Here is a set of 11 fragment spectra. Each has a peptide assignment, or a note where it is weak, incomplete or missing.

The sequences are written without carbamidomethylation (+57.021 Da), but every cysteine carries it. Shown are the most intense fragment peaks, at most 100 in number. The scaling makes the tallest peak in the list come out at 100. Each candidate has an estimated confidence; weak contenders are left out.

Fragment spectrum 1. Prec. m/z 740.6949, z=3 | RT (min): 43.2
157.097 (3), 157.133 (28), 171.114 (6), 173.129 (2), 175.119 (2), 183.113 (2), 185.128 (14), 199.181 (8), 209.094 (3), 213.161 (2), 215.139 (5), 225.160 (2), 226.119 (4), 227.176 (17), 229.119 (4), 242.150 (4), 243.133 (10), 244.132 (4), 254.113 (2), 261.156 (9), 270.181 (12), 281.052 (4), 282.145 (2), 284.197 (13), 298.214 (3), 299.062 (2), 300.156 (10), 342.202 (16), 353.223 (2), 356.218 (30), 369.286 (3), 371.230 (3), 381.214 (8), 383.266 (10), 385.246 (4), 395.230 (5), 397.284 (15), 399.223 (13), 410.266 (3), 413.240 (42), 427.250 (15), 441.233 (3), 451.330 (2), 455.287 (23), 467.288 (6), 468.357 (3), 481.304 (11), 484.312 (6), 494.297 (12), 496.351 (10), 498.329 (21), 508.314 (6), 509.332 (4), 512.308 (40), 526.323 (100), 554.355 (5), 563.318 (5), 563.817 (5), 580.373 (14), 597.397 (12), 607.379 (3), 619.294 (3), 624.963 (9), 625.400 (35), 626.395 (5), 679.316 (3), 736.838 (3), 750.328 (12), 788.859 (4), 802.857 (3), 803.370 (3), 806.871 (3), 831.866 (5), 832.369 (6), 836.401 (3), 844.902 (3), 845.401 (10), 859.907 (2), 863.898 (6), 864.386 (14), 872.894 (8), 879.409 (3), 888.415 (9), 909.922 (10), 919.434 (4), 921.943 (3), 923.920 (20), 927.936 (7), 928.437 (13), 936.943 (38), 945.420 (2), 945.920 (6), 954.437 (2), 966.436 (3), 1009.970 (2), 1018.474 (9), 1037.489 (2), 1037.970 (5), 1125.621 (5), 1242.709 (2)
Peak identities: none made
Top candidate: unassigned
Measured neutral mass: 2219.063 Da

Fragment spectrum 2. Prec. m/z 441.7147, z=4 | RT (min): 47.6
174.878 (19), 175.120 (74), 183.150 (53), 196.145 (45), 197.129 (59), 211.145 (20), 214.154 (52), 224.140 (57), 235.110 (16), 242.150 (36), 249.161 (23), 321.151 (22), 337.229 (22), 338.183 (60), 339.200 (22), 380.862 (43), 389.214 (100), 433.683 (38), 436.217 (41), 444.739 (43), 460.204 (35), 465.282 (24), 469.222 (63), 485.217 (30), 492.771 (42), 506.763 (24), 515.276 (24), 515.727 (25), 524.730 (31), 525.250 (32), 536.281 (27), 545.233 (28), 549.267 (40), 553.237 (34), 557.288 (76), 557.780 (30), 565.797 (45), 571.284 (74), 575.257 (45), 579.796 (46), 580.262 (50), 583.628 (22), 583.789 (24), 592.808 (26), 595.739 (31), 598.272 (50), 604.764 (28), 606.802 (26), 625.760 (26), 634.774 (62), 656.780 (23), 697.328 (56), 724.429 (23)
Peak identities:
mz,ion
175.12,y(1)
338.18,y(2)
469.22,y(3)
598.27,y(4)
697.33,y(5)
524.73,y(8)++
575.26,y(9)++
656.78,y(10)++
242.15,b(2)
339.20,b(3)
321.15,y(2)-NH3
580.26,y(4)-H2O
515.73,y(8)-H2O++
224.14,b(2)-H2O
214.15,a(2)
Top candidate: QLPIYTEAIVEMYR + a calcium ion in place of two protons (+37.947 Da) (site open), probable
Protein match: Myosin-14 (MYH14, Q7Z406) | Protein positions: 150-163 | Measured neutral mass: 1762.830 Da

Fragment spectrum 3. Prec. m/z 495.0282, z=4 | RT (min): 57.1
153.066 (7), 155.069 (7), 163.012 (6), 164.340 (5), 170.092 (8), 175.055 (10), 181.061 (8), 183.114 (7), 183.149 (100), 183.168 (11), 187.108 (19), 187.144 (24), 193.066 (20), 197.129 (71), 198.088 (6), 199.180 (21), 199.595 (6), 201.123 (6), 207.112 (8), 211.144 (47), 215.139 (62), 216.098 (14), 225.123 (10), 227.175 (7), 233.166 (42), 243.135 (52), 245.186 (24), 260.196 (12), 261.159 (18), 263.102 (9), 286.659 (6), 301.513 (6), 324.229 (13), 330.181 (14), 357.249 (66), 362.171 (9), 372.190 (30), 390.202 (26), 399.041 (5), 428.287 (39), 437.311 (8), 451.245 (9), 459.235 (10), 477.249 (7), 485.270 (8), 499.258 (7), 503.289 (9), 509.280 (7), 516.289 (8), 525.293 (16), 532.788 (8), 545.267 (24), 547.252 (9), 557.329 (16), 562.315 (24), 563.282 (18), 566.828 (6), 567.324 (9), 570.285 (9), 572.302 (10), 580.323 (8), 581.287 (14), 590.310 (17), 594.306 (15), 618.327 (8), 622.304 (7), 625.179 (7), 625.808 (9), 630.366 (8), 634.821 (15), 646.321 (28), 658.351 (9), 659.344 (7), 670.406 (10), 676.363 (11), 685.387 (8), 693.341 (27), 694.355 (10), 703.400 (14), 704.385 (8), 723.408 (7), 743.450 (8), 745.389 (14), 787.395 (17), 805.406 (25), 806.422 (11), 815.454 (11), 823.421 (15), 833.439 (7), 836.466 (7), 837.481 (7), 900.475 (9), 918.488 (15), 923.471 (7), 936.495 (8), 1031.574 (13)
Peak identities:
mz,ion
260.20,y(2)
357.25,y(3)
428.29,y(4)
557.33,y(5)
670.41,y(6)
823.42,y(7)
936.50,y(8)
525.29,y(9)++
630.37,y(11)++
243.14,b(2)
390.20,b(3)
503.29,b(4)
590.31,b(5)
805.41,y(7)-H2O
918.49,y(8)-H2O
1031.57,y(9)-H2O
516.29,y(9)-H2O++
685.39,y(12)-H2O++
225.12,b(2)-H2O
372.19,b(3)-H2O
485.27,b(4)-H2O
572.30,b(5)-H2O
215.14,a(2)
324.23,int. PIL
437.31,int. PILL
703.40,int. PILLE[Cation:Al]L
Top candidate: EIFLSQPILLELEAPLK plus an aluminium ion in place of three protons (+23.958 Da), site not determined, probable
Measured neutral mass: 1976.084 Da

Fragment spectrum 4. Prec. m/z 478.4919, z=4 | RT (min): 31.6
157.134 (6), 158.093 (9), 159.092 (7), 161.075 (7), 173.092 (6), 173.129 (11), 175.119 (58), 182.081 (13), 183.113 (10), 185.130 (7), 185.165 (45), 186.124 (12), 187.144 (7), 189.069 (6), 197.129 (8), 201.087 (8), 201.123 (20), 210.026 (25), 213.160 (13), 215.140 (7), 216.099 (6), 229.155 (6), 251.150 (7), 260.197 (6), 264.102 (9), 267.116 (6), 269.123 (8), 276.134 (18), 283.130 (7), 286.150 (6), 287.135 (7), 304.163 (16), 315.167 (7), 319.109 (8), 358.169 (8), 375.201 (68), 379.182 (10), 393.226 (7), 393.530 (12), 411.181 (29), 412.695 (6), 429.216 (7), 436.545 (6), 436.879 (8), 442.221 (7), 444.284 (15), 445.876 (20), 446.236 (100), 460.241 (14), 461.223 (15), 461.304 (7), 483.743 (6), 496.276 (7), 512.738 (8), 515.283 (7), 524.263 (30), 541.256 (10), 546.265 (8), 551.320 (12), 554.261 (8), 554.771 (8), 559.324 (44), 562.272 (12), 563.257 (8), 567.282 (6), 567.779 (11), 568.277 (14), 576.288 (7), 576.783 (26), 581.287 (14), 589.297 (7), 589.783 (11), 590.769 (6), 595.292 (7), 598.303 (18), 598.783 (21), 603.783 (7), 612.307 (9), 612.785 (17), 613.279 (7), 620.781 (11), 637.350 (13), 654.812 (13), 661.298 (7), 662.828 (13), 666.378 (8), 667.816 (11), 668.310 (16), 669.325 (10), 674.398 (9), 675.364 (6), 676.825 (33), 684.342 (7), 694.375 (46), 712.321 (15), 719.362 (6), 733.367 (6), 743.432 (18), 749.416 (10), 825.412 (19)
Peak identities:
mz,ion
175.12,y(1)
304.16,y(2)
375.20,y(3)
446.24,y(4)
559.32,y(5)
620.78,y(11)++
444.28,b(4)
412.70,b(7)++
576.78,b(10)++
612.31,b(11)++
676.83,b(12)++
733.37,b(13)++
158.09,y(1)-NH3
286.15,y(2)-H2O
287.14,y(2)-NH3
358.17,y(3)-NH3
429.22,y(4)-NH3
567.78,b(10)-H2O++
568.28,b(10)-NH3++
603.78,b(11)-NH3++
667.82,b(12)-H2O++
668.31,b(12)-NH3++
Top candidate: KTTLQVDTLNAELAAER with a calcium ion in place of two protons (+37.947 Da); the site is not settled, probable
Protein match: Myosin-10 (MYH10, P35580) | Protein positions: 1761-1777 | Measured neutral mass: 1909.938 Da

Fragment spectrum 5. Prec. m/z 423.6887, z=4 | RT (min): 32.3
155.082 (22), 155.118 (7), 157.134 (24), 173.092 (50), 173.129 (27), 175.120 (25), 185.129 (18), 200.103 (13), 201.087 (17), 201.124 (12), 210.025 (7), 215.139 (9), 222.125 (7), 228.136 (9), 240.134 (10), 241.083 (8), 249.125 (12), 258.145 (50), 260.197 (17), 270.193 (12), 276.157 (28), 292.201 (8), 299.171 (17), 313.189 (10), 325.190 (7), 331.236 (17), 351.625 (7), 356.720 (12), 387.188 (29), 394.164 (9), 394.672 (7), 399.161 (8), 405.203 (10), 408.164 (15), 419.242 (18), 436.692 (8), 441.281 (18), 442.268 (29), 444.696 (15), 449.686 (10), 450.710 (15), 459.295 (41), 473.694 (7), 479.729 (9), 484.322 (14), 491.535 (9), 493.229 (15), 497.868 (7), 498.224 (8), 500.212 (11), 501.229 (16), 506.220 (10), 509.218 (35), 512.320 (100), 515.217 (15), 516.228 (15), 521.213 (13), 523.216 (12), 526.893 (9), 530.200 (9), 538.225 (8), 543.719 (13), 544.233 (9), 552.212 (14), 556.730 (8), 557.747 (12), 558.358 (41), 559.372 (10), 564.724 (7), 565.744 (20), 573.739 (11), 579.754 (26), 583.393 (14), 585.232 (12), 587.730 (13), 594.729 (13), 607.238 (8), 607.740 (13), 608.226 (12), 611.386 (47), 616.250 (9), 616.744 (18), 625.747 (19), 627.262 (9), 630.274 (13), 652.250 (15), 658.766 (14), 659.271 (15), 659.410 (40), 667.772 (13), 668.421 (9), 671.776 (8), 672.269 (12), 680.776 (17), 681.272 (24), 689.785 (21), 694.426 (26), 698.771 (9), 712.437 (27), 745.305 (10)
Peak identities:
mz,ion
276.16,y(2)
405.20,y(3)
515.22,y(8)++
565.74,y(9)++
616.25,y(10)++
689.79,y(11)++
185.13,b(2)
258.15,y(2)-H2O
387.19,y(3)-H2O
516.23,y(4)-H2O
556.73,y(9)-H2O++
607.74,y(10)-NH3++
680.78,y(11)-H2O++
681.27,y(11)-NH3++
745.31,y(12)-H2O++
157.13,a(2)
Top candidate: IAEFTTNLTEEEEK with a potassium ion in place of a proton (+37.956 Da) (unlocalised), probable
Protein match: Myosin-9 (MYH9, P35579) | Protein positions: 1001-1014 | Measured neutral mass: 1690.726 Da

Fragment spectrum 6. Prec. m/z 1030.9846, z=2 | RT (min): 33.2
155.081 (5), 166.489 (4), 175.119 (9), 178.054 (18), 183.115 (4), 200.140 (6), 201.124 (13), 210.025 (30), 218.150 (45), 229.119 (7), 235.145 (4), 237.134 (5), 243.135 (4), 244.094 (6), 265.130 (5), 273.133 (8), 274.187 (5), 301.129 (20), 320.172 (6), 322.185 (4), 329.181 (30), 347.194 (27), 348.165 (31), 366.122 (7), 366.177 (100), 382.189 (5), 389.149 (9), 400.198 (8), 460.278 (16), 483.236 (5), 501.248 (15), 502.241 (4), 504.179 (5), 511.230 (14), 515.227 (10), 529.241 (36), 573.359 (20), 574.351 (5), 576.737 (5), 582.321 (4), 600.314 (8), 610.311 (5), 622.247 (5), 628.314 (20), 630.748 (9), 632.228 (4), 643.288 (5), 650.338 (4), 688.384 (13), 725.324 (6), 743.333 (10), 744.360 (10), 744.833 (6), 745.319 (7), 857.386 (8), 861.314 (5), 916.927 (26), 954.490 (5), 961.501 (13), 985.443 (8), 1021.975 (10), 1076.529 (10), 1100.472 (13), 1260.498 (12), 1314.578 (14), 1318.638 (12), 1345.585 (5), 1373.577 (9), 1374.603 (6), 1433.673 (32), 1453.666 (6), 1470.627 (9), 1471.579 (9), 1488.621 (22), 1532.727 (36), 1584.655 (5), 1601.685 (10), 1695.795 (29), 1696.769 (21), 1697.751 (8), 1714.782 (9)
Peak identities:
mz,ion
218.15,y(2)
347.19,y(3)
460.28,y(4)
573.36,y(5)
688.38,y(6)
961.50,y(8)
1076.53,y(9)
1318.64,y(11)
1433.67,y(12)
1532.73,y(13)
1695.80,y(14)
916.93,y(15)++
229.12,b(2)
366.18,b(3)
529.24,b(4)
628.31,b(5)
743.33,b(6)
857.39,b(7)
985.44,b(8)
1100.47,b(9)
1260.50,b(10)
630.75,b(10)++
1373.58,b(11)
1488.62,b(12)
1601.69,b(13)
1714.78,b(14)
200.14,y(2)-H2O
329.18,y(3)-H2O
348.17,b(3)-H2O
511.23,b(4)-H2O
725.32,b(6)-H2O
622.25,b(10)-NH3++
1471.58,b(12)-NH3
1584.66,b(13)-NH3
1696.77,b(14)-H2O
1697.75,b(14)-NH3
201.12,a(2)
501.25,a(4)
600.31,a(5)
1345.59,a(11)
1021.98,prec-H2O++
237.13,int. VH
243.14,int. IE
244.09,int. QD
273.13,int. HY-CO
301.13,int. HY
389.15,int. DCI
400.20,int. VHY
504.18,int. DCID
515.23,int. HYVD
Top candidate: EVHYVDNQDCIDLIEAK, secure
Formula: C88H137N23O32S | Explained intensity: 79% | Bonds covered: 14 of 16 | Protein match: Unconventional myosin-VI (MYO6, Q9UM54) | Protein positions: 505-521 | Measured neutral mass: 2059.955 Da | Order taken from the database: E1-V2, A16-K17

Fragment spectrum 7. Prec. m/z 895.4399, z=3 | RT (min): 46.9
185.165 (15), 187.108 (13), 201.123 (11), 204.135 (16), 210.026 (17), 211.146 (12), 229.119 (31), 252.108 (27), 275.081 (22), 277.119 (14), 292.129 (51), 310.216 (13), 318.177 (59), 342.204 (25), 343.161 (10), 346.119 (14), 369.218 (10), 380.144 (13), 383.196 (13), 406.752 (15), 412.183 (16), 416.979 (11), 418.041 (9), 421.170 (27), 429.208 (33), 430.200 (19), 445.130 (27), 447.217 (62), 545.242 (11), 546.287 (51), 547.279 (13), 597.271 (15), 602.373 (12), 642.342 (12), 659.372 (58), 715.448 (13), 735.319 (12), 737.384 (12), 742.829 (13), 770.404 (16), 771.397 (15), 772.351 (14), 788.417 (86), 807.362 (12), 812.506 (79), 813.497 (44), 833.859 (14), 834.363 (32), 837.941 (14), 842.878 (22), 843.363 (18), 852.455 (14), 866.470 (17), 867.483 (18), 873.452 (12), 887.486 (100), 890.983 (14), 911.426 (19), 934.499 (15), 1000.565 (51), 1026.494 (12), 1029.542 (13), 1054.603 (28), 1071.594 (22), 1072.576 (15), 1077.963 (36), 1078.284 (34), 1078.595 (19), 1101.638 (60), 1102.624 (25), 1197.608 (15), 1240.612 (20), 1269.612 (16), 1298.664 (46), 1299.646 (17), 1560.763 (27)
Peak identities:
mz,ion
204.14,y(2)
318.18,y(3)
447.22,y(4)
546.29,y(5)
659.37,y(6)
788.42,y(7)
887.49,y(8)
1000.57,y(9)
1071.59,y(10)
292.13,b(3)
421.17,b(4)
742.83,b(14)++
807.36,b(15)++
842.88,b(16)++
1269.61,b(24)++
187.11,y(2)-NH3
429.21,y(4)-H2O
430.20,y(4)-NH3
642.34,y(6)-NH3
770.40,y(7)-H2O
771.40,y(7)-NH3
833.86,b(16)-H2O++
834.36,b(16)-NH3++
201.12,int. SL
229.12,int. EV
277.12,int. FE
342.20,int. IVE
343.16,int. VEN
Top candidate: SGFEPASLKEEVGEEAIVELVENGK, carrying an aluminium ion in place of three protons (+23.958 Da) at an undetermined site, probable
Protein match: Myosin-9 (MYH9, P35579) | Protein positions: 39-63 | Measured neutral mass: 2683.298 Da

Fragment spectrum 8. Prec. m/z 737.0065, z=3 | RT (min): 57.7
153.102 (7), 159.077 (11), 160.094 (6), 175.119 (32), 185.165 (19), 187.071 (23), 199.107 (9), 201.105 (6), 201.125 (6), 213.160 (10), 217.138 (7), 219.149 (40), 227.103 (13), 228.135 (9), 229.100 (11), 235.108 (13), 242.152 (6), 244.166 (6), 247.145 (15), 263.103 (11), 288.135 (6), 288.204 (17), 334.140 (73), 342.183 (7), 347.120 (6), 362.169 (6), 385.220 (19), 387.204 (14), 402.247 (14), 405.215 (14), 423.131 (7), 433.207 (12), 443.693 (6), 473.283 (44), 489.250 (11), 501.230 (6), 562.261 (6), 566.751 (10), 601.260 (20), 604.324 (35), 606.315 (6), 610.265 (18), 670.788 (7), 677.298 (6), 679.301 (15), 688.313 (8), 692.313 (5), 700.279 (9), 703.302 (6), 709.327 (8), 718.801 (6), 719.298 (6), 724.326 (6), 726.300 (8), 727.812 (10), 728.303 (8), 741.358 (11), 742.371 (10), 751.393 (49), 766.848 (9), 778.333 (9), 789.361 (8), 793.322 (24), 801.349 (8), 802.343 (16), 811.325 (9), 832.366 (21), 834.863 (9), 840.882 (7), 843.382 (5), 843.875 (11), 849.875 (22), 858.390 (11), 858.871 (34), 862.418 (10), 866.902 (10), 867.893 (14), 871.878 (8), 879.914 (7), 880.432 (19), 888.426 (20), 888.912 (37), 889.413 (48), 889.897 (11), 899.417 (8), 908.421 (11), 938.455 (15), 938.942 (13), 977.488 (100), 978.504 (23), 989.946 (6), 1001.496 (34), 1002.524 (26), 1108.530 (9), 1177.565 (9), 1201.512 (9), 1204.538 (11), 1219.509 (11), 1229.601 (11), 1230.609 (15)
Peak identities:
mz,ion
175.12,y(1)
288.20,y(2)
402.25,y(3)
473.28,y(4)
604.32,y(5)
751.39,y(6)
880.43,y(7)
977.49,y(8)
489.25,y(8)++
1108.53,y(9)
766.85,y(13)++
832.37,y(14)++
888.91,y(15)++
938.46,y(16)++
187.07,b(2)
334.14,b(3)
433.21,b(4)
385.22,y(3)-NH3
862.42,y(7)-H2O
1177.57,y(10)-H2O
879.91,y(15)-H2O++
159.08,a(2)
405.22,a(4)
362.17,int. DFV
889.41,y(15)++ M+1
Top candidate: ADFVLMDTVSMPEFMANLR, carrying a sodium ion in place of a proton (+21.982 Da) at an undetermined site, probable
Protein match: Unconventional myosin-Id (MYO1D, O94832) | Protein positions: 12-30 | Measured neutral mass: 2207.998 Da

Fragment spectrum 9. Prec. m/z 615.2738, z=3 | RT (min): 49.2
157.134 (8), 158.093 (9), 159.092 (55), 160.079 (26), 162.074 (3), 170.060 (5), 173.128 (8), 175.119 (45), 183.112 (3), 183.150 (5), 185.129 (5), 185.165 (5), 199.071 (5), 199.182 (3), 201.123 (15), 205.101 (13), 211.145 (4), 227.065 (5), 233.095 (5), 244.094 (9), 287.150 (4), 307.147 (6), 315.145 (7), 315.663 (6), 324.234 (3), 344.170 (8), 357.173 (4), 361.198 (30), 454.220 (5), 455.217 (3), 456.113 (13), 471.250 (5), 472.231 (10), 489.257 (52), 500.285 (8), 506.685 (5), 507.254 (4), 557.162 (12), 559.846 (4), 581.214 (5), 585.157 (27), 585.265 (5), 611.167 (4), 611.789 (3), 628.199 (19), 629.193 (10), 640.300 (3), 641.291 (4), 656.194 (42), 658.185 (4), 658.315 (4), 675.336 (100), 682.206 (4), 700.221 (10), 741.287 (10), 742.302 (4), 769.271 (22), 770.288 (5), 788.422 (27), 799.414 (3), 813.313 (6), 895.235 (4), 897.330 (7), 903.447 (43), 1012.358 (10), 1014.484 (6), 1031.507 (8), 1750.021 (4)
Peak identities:
mz,ion
175.12,y(1)
361.20,y(2)
489.26,y(3)
675.34,y(4)
788.42,y(5)
903.45,y(6)
1031.51,y(7)
233.10,b(2)
700.22,b(6)
158.09,y(1)-NH3
344.17,y(2)-NH3
471.25,y(3)-H2O
472.23,y(3)-NH3
658.32,y(4)-NH3
1014.48,y(7)-NH3
507.25,y(7)-H2O++
611.17,b(5)-H2O
682.21,b(6)-H2O
205.10,a(2)
157.13,int. AI-CO
185.13,int. AI
244.09,int. QD
287.15,int. WQ-CO
315.15,int. WQ
159.09,imm W
Top candidate: MTDQEAIQDLWQWR plus an aluminium ion in place of three protons (+23.958 Da), site not determined, probable
Protein match: Nucleophosmin (NPM1, P06748) | Protein positions: 278-291 | Measured neutral mass: 1842.800 Da

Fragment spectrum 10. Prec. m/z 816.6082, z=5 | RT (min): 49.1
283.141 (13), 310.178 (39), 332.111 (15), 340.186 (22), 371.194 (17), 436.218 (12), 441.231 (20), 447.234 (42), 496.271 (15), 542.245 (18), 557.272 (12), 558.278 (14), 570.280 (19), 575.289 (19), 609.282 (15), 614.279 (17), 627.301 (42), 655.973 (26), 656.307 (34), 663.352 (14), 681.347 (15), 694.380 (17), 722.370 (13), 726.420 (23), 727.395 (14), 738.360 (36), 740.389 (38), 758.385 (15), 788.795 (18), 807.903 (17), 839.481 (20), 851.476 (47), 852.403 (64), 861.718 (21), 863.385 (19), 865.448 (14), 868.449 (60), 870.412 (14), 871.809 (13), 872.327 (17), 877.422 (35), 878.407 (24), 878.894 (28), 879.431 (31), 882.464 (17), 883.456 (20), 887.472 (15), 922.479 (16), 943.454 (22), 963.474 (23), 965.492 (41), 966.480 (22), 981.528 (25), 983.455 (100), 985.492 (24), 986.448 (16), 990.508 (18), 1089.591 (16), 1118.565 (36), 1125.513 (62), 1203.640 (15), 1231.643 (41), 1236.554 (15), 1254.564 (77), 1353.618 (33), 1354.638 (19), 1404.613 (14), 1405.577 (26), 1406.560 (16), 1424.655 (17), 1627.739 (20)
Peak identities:
mz,ion
310.18,y(2)
447.23,y(3)
575.29,y(4)
738.36,y(5)
852.40,y(6)
965.49,y(7)
1125.51,y(8)
1254.56,y(9)
1353.62,y(10)
1424.66,y(11)
983.46,y(16)++
655.97,y(16)+++
877.42,b(8)
990.51,b(9)
1118.57,b(10)
1231.64,b(11)
558.28,y(4)-NH3
1236.55,y(9)-H2O
332.11,int. ESD
340.19,int. PLE
371.19,int. PTAT
542.25,int. PLESD
656.31,y(16)+++ M+1
Top candidate: IIPTLEEGLQLPSPTATSQLPLESDAVECLNYQHYK plus an aluminium ion in place of three protons (+23.958 Da), site not determined, uncertain
Measured neutral mass: 4078.005 Da

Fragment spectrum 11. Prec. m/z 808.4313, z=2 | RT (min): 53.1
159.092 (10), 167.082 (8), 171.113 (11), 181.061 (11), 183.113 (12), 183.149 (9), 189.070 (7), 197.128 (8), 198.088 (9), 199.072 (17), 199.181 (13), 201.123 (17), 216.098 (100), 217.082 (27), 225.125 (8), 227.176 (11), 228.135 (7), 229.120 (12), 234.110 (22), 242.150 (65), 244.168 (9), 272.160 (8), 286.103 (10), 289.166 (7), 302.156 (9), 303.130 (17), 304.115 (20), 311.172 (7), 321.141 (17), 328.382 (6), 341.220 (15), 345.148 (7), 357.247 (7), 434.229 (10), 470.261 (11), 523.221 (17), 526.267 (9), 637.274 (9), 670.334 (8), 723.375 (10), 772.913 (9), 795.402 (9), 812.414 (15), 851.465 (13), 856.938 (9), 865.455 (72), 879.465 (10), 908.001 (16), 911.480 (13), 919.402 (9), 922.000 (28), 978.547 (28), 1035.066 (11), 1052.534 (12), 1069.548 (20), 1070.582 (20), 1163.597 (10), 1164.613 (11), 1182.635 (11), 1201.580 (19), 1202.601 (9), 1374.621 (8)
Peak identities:
mz,ion
234.11,y(2)
321.14,y(3)
434.23,y(4)
242.15,b(2)
341.22,b(3)
470.26,b(4)
812.41,b(7)
911.48,b(8)
1069.55,b(10)
1182.64,b(11)
216.10,y(2)-H2O
217.08,y(2)-NH3
303.13,y(3)-H2O
304.12,y(3)-NH3
225.13,b(2)-NH3
795.40,b(7)-NH3
1052.53,b(10)-NH3
1164.61,b(11)-H2O
171.11,int. GL
183.11,int. VT-H2O
199.18,int. LL-CO
201.12,int. VT
227.18,int. LL
228.14,int. QV
229.12,int. VE
272.16,int. TGL
Top candidate: LQVELDNVTGLLSQS, secure
Formula: C69H118N18O26 | Explained intensity: 51% | Bonds covered: 9 of 14 | Protein match: Myosin-9 (MYH9, P35579) | Protein positions: 1278-1292 | Measured neutral mass: 1614.848 Da | Order taken from the database: L1-Q2, L5-N7, T9-G10, Q14-S15

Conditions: This sample is of Homo sapiens origin. Conditions of this sample: strain: HEK293T; material: cells; genotype: overexpression of GFP-USF2; treatment: GFP-Trap pull-down (bait GFP-USF2); extract: GFP-Trap eluate. For digestion, trypsin was used. For these measurements the instrument was Orbitrap Exploris 240 and fragmentation was done by HCD.